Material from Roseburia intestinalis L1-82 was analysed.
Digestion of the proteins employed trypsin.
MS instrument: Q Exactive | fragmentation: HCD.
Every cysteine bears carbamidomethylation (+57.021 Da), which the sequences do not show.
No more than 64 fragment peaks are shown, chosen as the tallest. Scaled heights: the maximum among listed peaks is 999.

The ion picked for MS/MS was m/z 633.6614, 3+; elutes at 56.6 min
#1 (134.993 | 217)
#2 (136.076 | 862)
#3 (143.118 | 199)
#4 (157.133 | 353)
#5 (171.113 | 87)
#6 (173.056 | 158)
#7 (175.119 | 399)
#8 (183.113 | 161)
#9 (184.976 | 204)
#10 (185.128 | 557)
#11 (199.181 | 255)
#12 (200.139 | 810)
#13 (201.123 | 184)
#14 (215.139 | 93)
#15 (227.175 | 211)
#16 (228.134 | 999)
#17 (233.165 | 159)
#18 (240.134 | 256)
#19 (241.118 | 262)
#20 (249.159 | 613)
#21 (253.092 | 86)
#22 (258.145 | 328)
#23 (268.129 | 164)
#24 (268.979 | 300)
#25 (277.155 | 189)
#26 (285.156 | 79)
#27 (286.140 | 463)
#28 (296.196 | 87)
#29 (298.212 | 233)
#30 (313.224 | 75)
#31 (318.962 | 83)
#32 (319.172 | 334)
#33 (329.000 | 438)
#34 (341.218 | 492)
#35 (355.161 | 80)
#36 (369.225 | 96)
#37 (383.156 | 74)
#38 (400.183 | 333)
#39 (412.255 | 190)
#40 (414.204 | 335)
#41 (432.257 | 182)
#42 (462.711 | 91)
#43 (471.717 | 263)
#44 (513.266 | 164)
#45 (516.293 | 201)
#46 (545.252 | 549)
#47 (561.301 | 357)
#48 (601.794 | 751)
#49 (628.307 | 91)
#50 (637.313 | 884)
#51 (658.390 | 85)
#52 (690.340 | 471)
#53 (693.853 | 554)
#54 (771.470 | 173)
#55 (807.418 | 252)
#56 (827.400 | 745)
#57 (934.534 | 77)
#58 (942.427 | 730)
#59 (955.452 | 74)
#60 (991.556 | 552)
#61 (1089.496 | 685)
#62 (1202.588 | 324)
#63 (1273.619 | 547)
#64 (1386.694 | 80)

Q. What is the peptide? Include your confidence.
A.
#1 DGINLIALFDHEEIGSR: confident, 99%

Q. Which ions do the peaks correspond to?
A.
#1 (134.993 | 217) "unknown"
#2 (136.076 | 862) "unknown"
#3 (143.118 | 199) "int. GI-CO"
#4 (157.133 | 353) "int. IA-CO"
#5 (171.113 | 87) "int. GI"
#6 (173.056 | 158) "b2"
#7 (175.119 | 399) "y1"
#8 (183.113 | 161) "unknown"
#9 (184.976 | 204) "unknown"
#10 (185.128 | 557) "int. IA"
#11 (199.181 | 255) "int. LI-CO"
#12 (200.139 | 810) "int. IN-CO"
#13 (201.123 | 184) "unknown"
#14 (215.139 | 93) "unknown"
#15 (227.175 | 211) "int. LI"
#16 (228.134 | 999) "int. IN"
#17 (233.165 | 159) "unknown"
#18 (240.134 | 256) "unknown"
#19 (241.118 | 262) "unknown"
#20 (249.159 | 613) "unknown"
#21 (253.092 | 86) "int. DH"
#22 (258.145 | 328) "a3"
#23 (268.129 | 164) "b3-H2O"
#24 (268.979 | 300) "unknown"
#25 (277.155 | 189) "unknown"
#26 (285.156 | 79) "int. GIN"
#27 (286.140 | 463) "b3"
#28 (296.196 | 87) "unknown"
#29 (298.212 | 233) "int. LIA"
#30 (313.224 | 75) "unknown"
#31 (318.962 | 83) "unknown"
#32 (319.172 | 334) "y3"
#33 (329.000 | 438) "unknown"
#34 (341.218 | 492) "int. INL"
#35 (355.161 | 80) "unknown"
#36 (369.225 | 96) "unknown"
#37 (383.156 | 74) "b4-NH3"
#38 (400.183 | 333) "b4"
#39 (412.255 | 190) "int. NLIA"
#40 (414.204 | 335) "y7^2"
#41 (432.257 | 182) "y4"
#42 (462.711 | 91) "y8-H2O^2"
#43 (471.717 | 263) "y8^2"
#44 (513.266 | 164) "b5"
#45 (516.293 | 201) "unknown"
#46 (545.252 | 549) "y9^2"
#47 (561.301 | 357) "y5"
#48 (601.794 | 751) "y10^2"
#49 (628.307 | 91) "y11-H2O^2"
#50 (637.313 | 884) "y11^2"
#51 (658.390 | 85) "unknown"
#52 (690.340 | 471) "y6"
#53 (693.853 | 554) "y12^2"
#54 (771.470 | 173) "unknown"
#55 (807.418 | 252) "y14^2"
#56 (827.400 | 745) "y7"
#57 (934.534 | 77) "unknown"
#58 (942.427 | 730) "y8"
#59 (955.452 | 74) "unknown"
#60 (991.556 | 552) "unknown"
#61 (1089.496 | 685) "y9"
#62 (1202.588 | 324) "y10"
#63 (1273.619 | 547) "y11"
#64 (1386.694 | 80) "y12"

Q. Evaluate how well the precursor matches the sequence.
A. Against the calculated m/z of 633.6584, the error is +4.7 ppm.

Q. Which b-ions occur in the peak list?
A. b2, b3, b4 and b5.

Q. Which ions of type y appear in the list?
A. y1, y3, y4, y5, y6, y7, y8, y9, y10, y11, y12 and y14.